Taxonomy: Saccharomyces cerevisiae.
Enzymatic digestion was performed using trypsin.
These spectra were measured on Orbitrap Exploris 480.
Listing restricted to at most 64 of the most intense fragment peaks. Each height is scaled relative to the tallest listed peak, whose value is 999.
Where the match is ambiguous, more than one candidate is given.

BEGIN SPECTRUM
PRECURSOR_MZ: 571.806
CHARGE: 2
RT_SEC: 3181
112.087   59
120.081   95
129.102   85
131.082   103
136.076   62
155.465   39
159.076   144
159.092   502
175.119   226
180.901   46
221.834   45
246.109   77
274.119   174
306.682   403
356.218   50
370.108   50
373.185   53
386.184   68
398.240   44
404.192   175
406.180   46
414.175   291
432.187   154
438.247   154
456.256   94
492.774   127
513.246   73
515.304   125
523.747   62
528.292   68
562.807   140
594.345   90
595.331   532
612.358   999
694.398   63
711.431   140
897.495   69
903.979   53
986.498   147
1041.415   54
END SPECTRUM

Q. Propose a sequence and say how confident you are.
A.
1. SASWVPPSRR	0.99

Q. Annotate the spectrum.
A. 112.087 = Imm-R-17; 131.082 = a2; 159.076 = b2; 159.092 = Imm-W; 175.119 = y1; 246.109 = b3; 274.119 = SW internal; 306.682 = y5^2+; 356.218 = y6^2+; 373.185 = SWV internal; 404.192 = a4; 414.175 = b4-18; 432.187 = b4; 438.247 = PPSR internal; 492.774 = y8^2+; 513.246 = b5-18; 515.304 = y4; 528.292 = y9^2+; 562.807 = parent-18^2+; 594.345 = y5-18; 595.331 = y5-17; 612.358 = y5; 694.398 = y6-17; 711.431 = y6; 897.495 = y7

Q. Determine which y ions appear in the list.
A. y1, y4, y5, y6, y7, y8 and y9.

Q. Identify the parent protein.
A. High-affinity hexose transporter HXT6 (HXT6, P39003), residues 537 to 546; it is shared, with other genes numbering 5.